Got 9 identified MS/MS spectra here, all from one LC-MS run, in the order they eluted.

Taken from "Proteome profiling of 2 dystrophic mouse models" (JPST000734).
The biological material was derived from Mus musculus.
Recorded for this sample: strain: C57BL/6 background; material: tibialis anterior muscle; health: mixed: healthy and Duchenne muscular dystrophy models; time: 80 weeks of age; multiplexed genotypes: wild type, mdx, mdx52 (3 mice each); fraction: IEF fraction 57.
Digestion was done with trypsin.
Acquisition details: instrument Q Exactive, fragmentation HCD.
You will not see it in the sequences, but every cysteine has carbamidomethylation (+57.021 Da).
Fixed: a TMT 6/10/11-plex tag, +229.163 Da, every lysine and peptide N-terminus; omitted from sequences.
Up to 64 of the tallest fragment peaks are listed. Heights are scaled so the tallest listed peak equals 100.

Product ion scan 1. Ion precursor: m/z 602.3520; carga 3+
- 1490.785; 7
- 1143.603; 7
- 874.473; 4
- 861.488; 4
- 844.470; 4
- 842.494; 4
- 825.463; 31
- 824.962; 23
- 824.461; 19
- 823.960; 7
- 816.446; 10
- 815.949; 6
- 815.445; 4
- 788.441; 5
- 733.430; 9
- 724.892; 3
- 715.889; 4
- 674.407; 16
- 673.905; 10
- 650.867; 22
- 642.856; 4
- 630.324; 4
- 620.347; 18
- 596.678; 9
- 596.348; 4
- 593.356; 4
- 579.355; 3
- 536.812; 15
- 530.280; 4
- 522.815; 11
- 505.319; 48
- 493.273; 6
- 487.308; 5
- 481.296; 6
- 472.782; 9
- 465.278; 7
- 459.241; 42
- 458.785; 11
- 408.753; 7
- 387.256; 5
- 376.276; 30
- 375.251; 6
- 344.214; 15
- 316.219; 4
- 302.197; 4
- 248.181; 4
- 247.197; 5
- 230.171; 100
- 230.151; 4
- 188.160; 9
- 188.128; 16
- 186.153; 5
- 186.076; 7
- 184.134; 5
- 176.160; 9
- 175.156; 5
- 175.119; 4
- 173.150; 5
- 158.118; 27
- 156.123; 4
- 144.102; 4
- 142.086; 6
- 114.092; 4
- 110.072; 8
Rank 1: NDKQQLDEK
Est. probability: 99%
Next best: none found
Formula: C69[13C]12H136N17[15N]3O25; Bond coverage: 8 of 8; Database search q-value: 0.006
Fragment ions: 376.276 (y1), 505.319 (y2), 620.347 (y3), 733.430 (y4), 861.488 (y5), 673.905 (y7++), 344.214 (b1), 459.241 (b2), 408.753 (b3++), 472.782 (b4++), 536.812 (b5++), 593.356 (b6++), 650.867 (b7++), 487.308 (y2-H2O), 844.470 (y5-NH3), 316.219 (a1), 596.348 (parent-H2O+++), 596.678 (parent-NH3+++), 230.171 (intact tag), 674.407 (y7++ M+1)

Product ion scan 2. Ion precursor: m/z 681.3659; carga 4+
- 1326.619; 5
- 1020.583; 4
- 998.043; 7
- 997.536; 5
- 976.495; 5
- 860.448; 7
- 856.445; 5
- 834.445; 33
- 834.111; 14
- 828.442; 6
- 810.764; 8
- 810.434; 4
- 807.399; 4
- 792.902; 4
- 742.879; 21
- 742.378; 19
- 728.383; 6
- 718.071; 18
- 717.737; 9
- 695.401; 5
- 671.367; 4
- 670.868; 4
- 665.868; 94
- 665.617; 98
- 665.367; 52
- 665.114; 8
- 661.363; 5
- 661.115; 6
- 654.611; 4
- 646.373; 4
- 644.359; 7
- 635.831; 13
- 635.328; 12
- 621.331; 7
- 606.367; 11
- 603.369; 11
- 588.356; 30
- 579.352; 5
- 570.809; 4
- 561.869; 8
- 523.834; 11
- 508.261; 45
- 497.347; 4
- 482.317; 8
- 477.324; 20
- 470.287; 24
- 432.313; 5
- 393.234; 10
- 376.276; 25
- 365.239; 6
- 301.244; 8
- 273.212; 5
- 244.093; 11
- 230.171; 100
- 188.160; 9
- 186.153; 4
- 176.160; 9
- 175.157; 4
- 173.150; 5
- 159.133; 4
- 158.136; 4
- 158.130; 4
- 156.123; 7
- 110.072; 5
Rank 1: YDGKW(diox)EVDEM(ox)KETK
Est. probability: 85%
Next best: anything else [15%]
Formula: C109[13C]16H196N22[15N]4O38S; Bond coverage: 9 of 13; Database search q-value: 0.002; From protein: Calnexin (Canx, P35564)
Fragment ions: 376.276 (y1), 477.324 (y2), 606.367 (y3), 482.317 (y4++), 393.234 (b1), 508.261 (b2), 570.809 (b5++), 635.328 (b6++), 742.378 (b8++), 588.356 (y3-H2O), 365.239 (a1), 665.367 (parent-CH4SO++++), 230.171 (intact tag), 635.831 (b6++ M+1), 665.617 (parent-CH4SO++++ M+1), 665.868 (parent-CH4SO++++ M+2), 742.879 (b8++ M+1)

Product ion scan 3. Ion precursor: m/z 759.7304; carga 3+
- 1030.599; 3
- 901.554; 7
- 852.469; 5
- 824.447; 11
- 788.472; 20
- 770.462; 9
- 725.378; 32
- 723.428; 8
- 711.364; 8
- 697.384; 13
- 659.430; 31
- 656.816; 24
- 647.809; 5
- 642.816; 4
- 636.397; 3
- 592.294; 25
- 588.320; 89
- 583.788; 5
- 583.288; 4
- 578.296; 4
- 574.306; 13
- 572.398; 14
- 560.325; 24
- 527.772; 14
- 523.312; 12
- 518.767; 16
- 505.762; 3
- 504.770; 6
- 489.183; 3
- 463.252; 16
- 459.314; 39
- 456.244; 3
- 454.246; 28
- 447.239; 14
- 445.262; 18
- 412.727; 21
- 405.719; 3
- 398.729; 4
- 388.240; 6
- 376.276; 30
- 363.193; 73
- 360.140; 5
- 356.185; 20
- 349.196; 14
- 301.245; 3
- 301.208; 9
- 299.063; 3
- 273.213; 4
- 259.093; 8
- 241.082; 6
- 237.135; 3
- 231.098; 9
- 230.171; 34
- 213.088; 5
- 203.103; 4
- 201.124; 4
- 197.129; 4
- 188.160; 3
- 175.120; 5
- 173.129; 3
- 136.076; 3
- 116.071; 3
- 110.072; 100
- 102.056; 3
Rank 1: ASGE(me)HVTEEEIESLM(ox)K
Est. probability: 90%
Next best: none found
Formula: C91[13C]8H163N21[15N]2O35S; Bond coverage: 15 of 15; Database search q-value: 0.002; From protein: Troponin C, skeletal muscle (Tnnc2, P20801)
Fragment ions: 376.276 (y1), 523.312 (y2), 636.397 (y3), 723.428 (y4), 852.469 (y5), 301.208 (b1), 388.240 (b2), 445.262 (b3), 588.320 (b4), 725.378 (b5), 363.193 (b5++), 824.447 (b6), 412.727 (b6++), 463.252 (b7++), 527.772 (b8++), 592.294 (b9++), 656.816 (b10++), 459.314 (y2-CH4SO), 572.398 (y3-CH4SO), 659.430 (y4-CH4SO), 788.472 (y5-CH4SO), 901.554 (y6-CH4SO), 1030.599 (y7-CH4SO), 454.246 (b7-H2O++), 518.767 (b8-H2O++), 583.288 (b9-H2O++), 647.809 (b10-H2O++), 273.213 (a1), 560.325 (a4), 697.384 (a5), 173.129 (int(VT-CO)), 201.124 (int(VT)), 203.103 (int(TE-CO)), 213.088 (int(TE-H2O)), 231.098 (int(TE)), 237.135 (int(HV)), 241.082 (int(EE-H2O)), 259.093 (int(EE)), 360.140 (int(TEE)), 489.183 (int(TEEE)), 102.056 (immonium E), 110.072 (immonium H), 230.171 (intact tag), 583.788 (b9-H2O++ M+1)

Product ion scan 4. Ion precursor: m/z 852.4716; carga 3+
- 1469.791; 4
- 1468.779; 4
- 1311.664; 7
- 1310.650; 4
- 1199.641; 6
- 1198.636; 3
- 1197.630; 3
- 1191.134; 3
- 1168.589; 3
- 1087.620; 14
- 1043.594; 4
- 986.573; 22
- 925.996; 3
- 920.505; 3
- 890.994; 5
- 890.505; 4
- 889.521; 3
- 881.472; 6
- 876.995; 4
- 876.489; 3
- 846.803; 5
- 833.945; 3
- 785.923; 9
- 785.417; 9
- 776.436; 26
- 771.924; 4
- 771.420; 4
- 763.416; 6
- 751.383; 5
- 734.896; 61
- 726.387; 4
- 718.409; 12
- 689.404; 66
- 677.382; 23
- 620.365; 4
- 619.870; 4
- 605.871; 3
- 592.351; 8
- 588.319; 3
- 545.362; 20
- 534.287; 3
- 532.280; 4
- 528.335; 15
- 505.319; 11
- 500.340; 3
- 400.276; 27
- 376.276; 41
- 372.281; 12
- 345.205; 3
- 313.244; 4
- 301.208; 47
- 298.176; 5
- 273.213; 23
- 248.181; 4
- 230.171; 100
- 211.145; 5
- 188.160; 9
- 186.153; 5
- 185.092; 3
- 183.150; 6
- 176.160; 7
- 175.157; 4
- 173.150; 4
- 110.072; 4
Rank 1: AVQW(kyn)YKDDTPLSPSEK
Est. probability: 90%
Next best: none found
Formula: C107[13C]12H186N23[15N]3O35; Bond coverage: 15 of 15; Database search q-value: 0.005; From protein: Obscurin (Obscn, A2AAJ9)
Fragment ions: 376.276 (y1), 505.319 (y2), 592.351 (y3), 689.404 (y4), 345.205 (y4++), 776.436 (y5), 889.521 (y6), 986.573 (y7), 1087.620 (y8), 301.208 (b1), 400.276 (b2), 528.335 (b3), 718.409 (b4), 881.472 (b5), 619.870 (b6++), 677.382 (b7++), 1468.779 (b8), 734.896 (b8++), 785.417 (b9++), 833.945 (b10++), 726.387 (b8-NH3++), 273.213 (a1), 372.281 (a2), 500.340 (a3), 846.803 (parent-NH3+++), 183.150 (int(PL-CO)), 185.092 (int(SP)), 211.145 (int(PL)), 298.176 (int(PLS)), 588.319 (int(KDD)), 751.383 (int(YKDD)), 230.171 (intact tag), 785.923 (b9++ M+1), 1469.791 (b8 M+1)

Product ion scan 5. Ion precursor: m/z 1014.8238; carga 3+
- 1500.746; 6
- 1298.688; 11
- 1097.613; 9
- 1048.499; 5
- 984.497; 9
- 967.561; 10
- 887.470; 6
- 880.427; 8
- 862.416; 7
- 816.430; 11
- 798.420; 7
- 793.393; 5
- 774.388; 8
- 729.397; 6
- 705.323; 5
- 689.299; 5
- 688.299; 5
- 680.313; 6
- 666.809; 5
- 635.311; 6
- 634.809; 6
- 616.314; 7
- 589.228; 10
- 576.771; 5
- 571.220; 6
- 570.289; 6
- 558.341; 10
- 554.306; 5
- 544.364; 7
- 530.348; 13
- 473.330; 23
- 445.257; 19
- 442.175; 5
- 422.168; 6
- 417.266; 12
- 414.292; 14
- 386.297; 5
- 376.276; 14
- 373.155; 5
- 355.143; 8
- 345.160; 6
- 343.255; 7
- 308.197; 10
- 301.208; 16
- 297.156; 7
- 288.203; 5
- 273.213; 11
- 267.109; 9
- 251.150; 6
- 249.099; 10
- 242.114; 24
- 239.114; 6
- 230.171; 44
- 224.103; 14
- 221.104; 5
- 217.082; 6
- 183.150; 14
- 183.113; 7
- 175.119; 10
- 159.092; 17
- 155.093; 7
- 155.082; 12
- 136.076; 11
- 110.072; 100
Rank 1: DSM(ox)TISWHEPLSDGGSPILGYHIER
Est. probability: 90%
Next best: none found
Formula: C131[13C]4H205N34[15N]O43S; Bond coverage: 11 of 24; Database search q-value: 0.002; From protein: Titin (Ttn, A2ASS6)
Fragment ions: 175.119 (y1), 554.306 (y4), 774.388 (y6), 887.470 (y7), 1097.613 (y9), 1298.688 (y12), 1500.746 (y14), 680.313 (b4), 793.393 (b5), 880.427 (b6), 666.809 (b9++), 798.420 (y15-H2O++), 616.314 (b4-CH4SO), 729.397 (b5-CH4SO), 816.430 (b6-CH4SO), 862.416 (b6-H2O), 1048.499 (b7-H2O), 224.103 (int(GSP-H2O)), 242.114 (int(GSP)), 110.072 (immonium H), 136.076 (immonium Y), 159.092 (immonium W), 230.171 (intact tag)

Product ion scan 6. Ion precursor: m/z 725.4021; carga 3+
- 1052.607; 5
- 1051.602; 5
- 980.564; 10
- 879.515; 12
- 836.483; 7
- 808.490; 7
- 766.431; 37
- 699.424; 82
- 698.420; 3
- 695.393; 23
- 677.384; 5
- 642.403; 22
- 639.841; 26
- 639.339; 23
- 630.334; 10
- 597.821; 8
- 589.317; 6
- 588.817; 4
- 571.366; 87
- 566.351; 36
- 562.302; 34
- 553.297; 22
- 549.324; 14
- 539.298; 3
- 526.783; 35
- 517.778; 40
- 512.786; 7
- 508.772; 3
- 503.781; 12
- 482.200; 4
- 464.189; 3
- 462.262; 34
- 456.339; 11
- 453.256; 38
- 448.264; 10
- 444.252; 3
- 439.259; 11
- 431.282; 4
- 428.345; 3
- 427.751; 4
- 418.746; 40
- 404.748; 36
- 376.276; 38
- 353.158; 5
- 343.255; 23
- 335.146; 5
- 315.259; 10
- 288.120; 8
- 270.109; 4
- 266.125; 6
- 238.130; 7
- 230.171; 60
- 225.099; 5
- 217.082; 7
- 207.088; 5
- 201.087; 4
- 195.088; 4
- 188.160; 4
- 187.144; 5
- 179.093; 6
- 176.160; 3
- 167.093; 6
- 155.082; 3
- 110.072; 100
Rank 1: LIDAGHSEAATIAEW(kyn)K
Est. probability: 90%
Next best: none found
Formula: C91[13C]8H158N22[15N]2O30; Bond coverage: 15 of 15; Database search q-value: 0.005; From protein: Spectrin beta chain, erythrocytic (Sptb, P15508)
Fragment ions: 376.276 (y1), 566.351 (y2), 695.393 (y3), 766.431 (y4), 879.515 (y5), 980.564 (y6), 1051.602 (y7), 343.255 (b1), 456.339 (b2), 571.366 (b3), 642.403 (b4), 699.424 (b5), 836.483 (b6), 418.746 (b6++), 462.262 (b7++), 526.783 (b8++), 562.302 (b9++), 597.821 (b10++), 549.324 (y2-NH3), 677.384 (y3-H2O), 453.256 (b7-H2O++), 517.778 (b8-H2O++), 553.297 (b9-H2O++), 588.817 (b10-H2O++), 639.339 (b11-H2O++), 315.259 (a1), 428.345 (a2), 808.490 (a6), 167.093 (int(GH-CO)), 195.088 (int(GH)), 201.087 (int(EA)), 207.088 (int(HS-H2O)), 217.082 (int(SE)), 225.099 (int(HS)), 266.125 (int(AGH)), 270.109 (int(SEA-H2O)), 288.120 (int(SEA)), 353.158 (int(AGHS)), 110.072 (immonium H), 230.171 (intact tag), 589.317 (b10-H2O++ M+1), 639.841 (b11-H2O++ M+1), 1052.607 (y7 M+1)

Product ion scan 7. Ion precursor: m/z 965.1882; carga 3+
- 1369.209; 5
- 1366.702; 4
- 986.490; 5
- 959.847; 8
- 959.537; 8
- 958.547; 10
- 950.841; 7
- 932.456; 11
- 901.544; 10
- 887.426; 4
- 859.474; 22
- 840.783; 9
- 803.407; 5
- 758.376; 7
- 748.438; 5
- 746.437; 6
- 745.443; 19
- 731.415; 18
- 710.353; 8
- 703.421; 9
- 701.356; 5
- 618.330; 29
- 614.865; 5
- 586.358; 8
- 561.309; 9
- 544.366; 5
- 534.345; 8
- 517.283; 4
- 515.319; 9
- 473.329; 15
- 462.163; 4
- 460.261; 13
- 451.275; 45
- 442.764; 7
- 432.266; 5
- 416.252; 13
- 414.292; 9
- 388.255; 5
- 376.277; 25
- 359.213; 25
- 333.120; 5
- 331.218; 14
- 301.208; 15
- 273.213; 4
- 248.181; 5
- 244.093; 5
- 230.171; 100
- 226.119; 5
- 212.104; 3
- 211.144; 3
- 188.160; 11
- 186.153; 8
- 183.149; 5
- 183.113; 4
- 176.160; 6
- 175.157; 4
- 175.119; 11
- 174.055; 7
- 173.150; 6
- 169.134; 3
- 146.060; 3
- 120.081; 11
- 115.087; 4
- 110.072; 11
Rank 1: ETTGIQVW(diox)NEVFVIDRPNGTK
Est. probability: 85%
Next best: anything else [15%]
Formula: C123[13C]8H207N31[15N]2O40; Bond coverage: 12 of 20; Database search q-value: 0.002; From protein: Atlastin-2 (Atl2, Q6PA06)
Fragment ions: 376.277 (y1), 534.345 (y3), 745.443 (y5), 901.544 (y6), 451.275 (y6++), 614.865 (y9++), 359.213 (b1), 460.261 (b2), 561.309 (b3), 618.330 (b4), 731.415 (b5), 859.474 (b6), 958.547 (b7), 442.764 (y6-NH3++), 331.218 (a1), 432.266 (a2), 703.421 (a5), 212.104 (int(PN)), 244.093 (int(NE)), 333.120 (int(W(diox)N)), 462.163 (int(W(diox)NE)), 120.081 (immonium F), 230.171 (intact tag)

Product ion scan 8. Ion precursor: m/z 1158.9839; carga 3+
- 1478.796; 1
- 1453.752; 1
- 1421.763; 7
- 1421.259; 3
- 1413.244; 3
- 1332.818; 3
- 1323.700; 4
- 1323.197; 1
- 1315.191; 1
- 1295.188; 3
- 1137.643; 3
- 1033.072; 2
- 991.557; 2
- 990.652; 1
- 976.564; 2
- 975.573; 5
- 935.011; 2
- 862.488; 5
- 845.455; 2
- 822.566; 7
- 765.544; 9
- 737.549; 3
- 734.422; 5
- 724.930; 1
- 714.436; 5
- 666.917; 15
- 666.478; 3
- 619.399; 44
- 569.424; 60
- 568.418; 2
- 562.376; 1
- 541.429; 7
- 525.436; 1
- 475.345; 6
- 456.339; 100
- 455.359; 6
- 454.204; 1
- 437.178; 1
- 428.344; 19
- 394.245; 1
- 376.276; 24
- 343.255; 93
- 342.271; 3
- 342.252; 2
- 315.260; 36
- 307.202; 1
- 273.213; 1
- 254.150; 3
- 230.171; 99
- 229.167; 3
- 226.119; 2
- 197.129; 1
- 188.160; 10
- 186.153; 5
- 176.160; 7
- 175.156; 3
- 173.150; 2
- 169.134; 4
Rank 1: LILPVGPAGGNQM(ox)LEQYDKLQDGSVK as its M+1 isotope
Est. probability: 85%
Next best: LILPVGPAGGNQM(ox)LEQ(deam)YDKLQDGSVK [5%]; LILPVGPAGGN(deam)QM(ox)LEQYDKLQDGSVK [5%]
Formula: C146[13C]12H260N35[15N]3O46S; Bond coverage: 15 of 25; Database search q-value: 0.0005; From protein: Protein-L-isoaspartate(D-aspartate) O-methyltransferase (Pcmt1, P23506)
Fragment ions (best match): 376.276 (y1), 475.345 (y2), 562.376 (y3), 619.399 (y4), 734.422 (y5), 862.488 (y6), 975.573 (y7), 1332.818 (y8), 666.917 (y8++), 343.255 (b1), 456.339 (b2), 569.424 (b3), 666.478 (b4), 765.544 (b5), 822.566 (b6), 990.652 (b8), 845.455 (y6-NH3), 315.260 (a1), 428.344 (a2), 541.429 (a3), 737.549 (a5), 169.134 (int(PV-CO)), 197.129 (int(PV)), 226.119 (int(GPA)), 254.150 (int(PVG)), 714.436 (int(DKLQ)), 230.171 (intact tag)

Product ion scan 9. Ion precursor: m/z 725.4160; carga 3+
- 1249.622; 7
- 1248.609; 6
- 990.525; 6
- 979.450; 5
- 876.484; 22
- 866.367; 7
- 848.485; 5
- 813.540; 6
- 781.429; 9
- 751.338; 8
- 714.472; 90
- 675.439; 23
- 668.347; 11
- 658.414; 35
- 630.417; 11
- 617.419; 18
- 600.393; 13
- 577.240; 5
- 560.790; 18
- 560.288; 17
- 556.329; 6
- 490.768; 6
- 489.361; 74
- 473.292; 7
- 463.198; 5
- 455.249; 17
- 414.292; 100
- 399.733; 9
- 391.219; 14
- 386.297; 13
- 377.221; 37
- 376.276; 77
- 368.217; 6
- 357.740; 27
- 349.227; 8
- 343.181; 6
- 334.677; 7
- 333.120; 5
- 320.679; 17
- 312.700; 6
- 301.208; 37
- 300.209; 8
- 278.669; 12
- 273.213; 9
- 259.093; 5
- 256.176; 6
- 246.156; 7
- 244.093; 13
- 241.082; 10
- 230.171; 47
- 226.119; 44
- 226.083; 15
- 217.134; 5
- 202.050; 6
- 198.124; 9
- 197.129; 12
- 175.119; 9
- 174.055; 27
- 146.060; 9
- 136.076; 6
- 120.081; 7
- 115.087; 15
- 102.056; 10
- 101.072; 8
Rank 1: ALPFW(diox)NEEIVPQIK
Est. probability: 90%
Next best: none found
Formula: C97[13C]8H162N20[15N]2O27; Bond coverage: 11 of 13; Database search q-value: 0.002; From protein: Phosphoglycerate mutase 1 (Pgam1, Q9DBJ1)
Fragment ions: 376.276 (y1), 489.361 (y2), 617.419 (y3), 714.472 (y4), 357.740 (y4++), 813.540 (y5), 301.208 (b1), 414.292 (b2), 658.414 (b4), 876.484 (b5), 990.525 (b6), 1248.609 (b8), 600.393 (y3-NH3), 349.227 (y4-NH3++), 273.213 (a1), 386.297 (a2), 630.417 (a4), 848.485 (a5), 197.129 (int(VP)), 198.124 (int(PQ-CO)), 226.083 (int(NE-H2O)), 226.119 (int(PQ)), 241.082 (int(EE-H2O)), 244.093 (int(NE)), 259.093 (int(EE)), 333.120 (int(W(diox)N)), 463.198 (int(PFW(diox))), 577.240 (int(PFW(diox)N)), 101.072 (immonium Q), 102.056 (immonium E), 120.081 (immonium F), 230.171 (intact tag), 1249.622 (b8 M+1)